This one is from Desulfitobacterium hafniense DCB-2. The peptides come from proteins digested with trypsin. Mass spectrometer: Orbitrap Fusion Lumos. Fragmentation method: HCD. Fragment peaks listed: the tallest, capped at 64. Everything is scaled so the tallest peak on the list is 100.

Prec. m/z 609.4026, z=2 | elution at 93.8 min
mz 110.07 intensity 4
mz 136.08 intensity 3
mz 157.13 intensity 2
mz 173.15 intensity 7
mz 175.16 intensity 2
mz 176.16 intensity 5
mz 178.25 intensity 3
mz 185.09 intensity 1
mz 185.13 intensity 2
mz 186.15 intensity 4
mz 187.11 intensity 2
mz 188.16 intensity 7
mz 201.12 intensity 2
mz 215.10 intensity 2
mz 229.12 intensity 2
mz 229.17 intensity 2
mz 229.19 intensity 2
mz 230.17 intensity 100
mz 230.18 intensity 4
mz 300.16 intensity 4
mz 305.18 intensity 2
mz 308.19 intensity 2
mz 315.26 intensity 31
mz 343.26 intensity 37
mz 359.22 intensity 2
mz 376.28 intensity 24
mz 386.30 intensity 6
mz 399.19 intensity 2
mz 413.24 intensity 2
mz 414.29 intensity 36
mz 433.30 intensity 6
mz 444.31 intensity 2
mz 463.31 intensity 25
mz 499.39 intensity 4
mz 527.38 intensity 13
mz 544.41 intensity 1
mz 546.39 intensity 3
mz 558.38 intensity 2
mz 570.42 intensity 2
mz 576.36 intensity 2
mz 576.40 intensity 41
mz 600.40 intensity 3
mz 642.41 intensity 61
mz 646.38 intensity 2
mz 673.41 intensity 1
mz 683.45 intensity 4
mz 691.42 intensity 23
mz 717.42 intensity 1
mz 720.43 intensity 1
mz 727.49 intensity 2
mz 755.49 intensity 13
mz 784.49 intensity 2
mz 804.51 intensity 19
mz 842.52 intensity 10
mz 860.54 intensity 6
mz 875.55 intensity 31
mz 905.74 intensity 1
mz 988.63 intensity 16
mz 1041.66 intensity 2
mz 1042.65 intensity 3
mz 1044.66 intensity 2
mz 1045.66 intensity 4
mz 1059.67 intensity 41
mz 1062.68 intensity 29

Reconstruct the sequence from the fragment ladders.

The precursor ion (m/z 609.4026, charge 2+) has a neutral mass of 1216.791 Da.

y ions read from the C-terminal end; the starting point is water plus a proton (19.018):
y1 376.28: +357.26 = K(+229.16)
y2 463.31: +87.03 = S
y3 576.40: +113.09 = L/I
y4 691.42: +115.02 = D
y5 804.51: +113.09 = L/I
y6 875.55: +71.04 = A
From: last y ion; to: whole peptide (MH+); difference: 342.25 = L/I with the terminal +229.16

Reading the b ions from the N-terminus, with a proton (1.007) as the start:
b1 343.26: +342.25 = L/I with the terminal +229.16
b2 414.29: +71.03 = A
b3 527.38: +113.09 = L/I
b4 642.41: +115.03 = D
b5 755.49: +113.08 = L/I
b6 842.52: +87.03 = S
MH+ - H2O - last b ion: 357.27 = K(+229.16)

The match is [TMT6plex]-LALDLSK[TMT6plex] (calculated mass 1216.780 Da). Caveat: nothing in these steps tells L from I.

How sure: 99%
Peak annotations: 376.28 [y1]; 463.31 [y2]; 576.40 [y3]; 691.42 [y4]; 804.51 [y5]; 875.55 [y6]; 343.26 [b1]; 414.29 [b2]; 527.38 [b3]; 642.41 [b4]; 755.49 [b5]; 842.52 [b6]; 558.38 [y3-H2O]; 673.41 [y4-H2O]; 315.26 [a1]; 386.30 [a2]; 499.39 [a3]; 727.49 [a5]; 600.40 [precursor-H2O^2]; 157.13 [internal-AL-CO]; 185.13 [internal-AL]; 201.12 [internal-LS]; 229.12 [internal-LD]; 300.16 [internal-ALD]; 413.24 [internal-ALDL]; 230.17 [intact tag]